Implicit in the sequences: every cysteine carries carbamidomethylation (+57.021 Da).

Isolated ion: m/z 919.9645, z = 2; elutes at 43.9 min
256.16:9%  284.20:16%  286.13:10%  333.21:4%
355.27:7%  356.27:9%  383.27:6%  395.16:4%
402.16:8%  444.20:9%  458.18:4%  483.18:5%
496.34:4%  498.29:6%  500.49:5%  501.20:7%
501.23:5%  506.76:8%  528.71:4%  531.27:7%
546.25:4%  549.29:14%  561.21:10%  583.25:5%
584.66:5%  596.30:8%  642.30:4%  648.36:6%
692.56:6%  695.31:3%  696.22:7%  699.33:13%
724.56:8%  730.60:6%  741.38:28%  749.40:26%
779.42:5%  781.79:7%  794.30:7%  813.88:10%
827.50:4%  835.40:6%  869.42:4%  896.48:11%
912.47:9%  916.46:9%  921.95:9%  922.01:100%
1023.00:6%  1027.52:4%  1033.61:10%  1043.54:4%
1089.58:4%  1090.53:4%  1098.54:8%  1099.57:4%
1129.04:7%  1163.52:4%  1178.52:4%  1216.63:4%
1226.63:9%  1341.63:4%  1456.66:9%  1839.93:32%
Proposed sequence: VIAVDDQAMFTVTDSVK - 99%
Chemical formula: C80H131N19O28S
Monoisotopic mass: 1837.9132 Da
Precursor mass error: +0.7 ppm
Matched intensity: 31%
Backbone bonds with an ion: 12 of 16
Protein match: Membrane protein insertase YidC (yidC, B8H1E8)
Protein positions: 178-194
Residues the ladder does not order: V1-I2, T13-D14, S15-K17
Interpreted peaks: b3+ 284.20; y3+ 333.21; a4+ 355.27; b4+ 383.27; int(VDDQ) 458.18; b5+ 498.29; y5-H2O+ 531.27; y5+ 549.29; y6+ 648.36; b7+ 741.38; y7+ 749.40; y15++ 813.88; y8+ 896.48; y9+ 1027.52; b10+ 1090.53; y10+ 1098.54; y11+ 1226.63; y12+ 1341.63; y13+ 1456.66

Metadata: The sample was sourced from Caulobacter vibrioides NA1000. Sample conditions: strain: NA1000; medium: PYE. Digestion was done with trypsin. Source instrument: timsTOF Pro.